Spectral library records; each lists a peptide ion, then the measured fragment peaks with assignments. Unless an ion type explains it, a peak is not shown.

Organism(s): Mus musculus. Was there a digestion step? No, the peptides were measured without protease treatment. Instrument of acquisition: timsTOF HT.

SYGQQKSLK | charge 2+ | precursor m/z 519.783
223.106 | 336 = a2
251.098 | 103 = b2
260.194 | 37 = y2
347.231 | 68 = y3
349.153 | 47 = internal YGQ
394.737 | 276 = y7^2
467.758 | 69 = y8-NH3^2
475.321 | 98 = y4
476.270 | 468 = y8^2
510.779 | 47 = p-H2O^2
511.271 | 141 = p-NH3^2
564.241 | 86 = b5
586.356 | 56 = y5-NH3
603.386 | 98 = y5
692.340 | 60 = b6
731.435 | 130 = y6
771.441 | 71 = y7-NH3
779.378 | 61 = b7
788.463 | 1000 = y7
874.432 | 76 = b8-H2O
892.459 | 45 = b8
Reliability: 99%